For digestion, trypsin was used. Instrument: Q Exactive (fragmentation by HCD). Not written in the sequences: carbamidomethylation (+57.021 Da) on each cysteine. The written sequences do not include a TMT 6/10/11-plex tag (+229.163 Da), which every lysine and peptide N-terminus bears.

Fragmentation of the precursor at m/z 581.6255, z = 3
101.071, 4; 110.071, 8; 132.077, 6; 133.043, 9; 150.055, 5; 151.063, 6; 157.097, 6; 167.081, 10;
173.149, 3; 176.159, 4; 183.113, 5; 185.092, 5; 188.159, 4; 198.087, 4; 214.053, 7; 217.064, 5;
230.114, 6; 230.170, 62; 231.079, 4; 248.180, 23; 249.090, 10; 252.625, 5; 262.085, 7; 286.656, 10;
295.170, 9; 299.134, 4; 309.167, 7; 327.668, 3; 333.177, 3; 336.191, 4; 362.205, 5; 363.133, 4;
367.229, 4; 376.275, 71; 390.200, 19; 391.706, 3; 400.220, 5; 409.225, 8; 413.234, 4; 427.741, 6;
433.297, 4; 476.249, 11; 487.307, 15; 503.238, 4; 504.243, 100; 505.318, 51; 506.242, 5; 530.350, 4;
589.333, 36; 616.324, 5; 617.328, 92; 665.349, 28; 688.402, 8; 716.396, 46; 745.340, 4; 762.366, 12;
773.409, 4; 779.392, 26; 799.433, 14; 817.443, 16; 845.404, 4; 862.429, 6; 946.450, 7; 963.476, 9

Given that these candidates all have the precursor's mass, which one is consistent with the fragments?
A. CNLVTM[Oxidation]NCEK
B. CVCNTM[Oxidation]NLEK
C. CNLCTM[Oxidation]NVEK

A, CNLVTM[Oxidation]NCEK. Count the b and y ions that match: 10 for A, 3 for B and 5 for C.

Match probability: 99%
Ions assigned:
  504.243 b2
  617.328 b3
  376.275 y1
  230.170 intact tag
  505.318 y2
  716.396 b4
  589.333 a3
  665.349 y3
  779.392 y4
  390.200 b1
  817.443 b5
  487.307 y2-H2O
  799.433 b5-H2O
  762.366 y4-NH3
  476.249 a2
  249.090 TM[Oxidation] internal
  133.043 imm(C(cam))
  963.476 y6-CH4SO
  688.402 a4
  262.085 M[Oxidation]N internal
  862.429 y5-CH4SO
  362.205 a1
  363.133 TM[Oxidation]N internal
  231.079 TM[Oxidation]-H2O internal
  333.177 y3 2+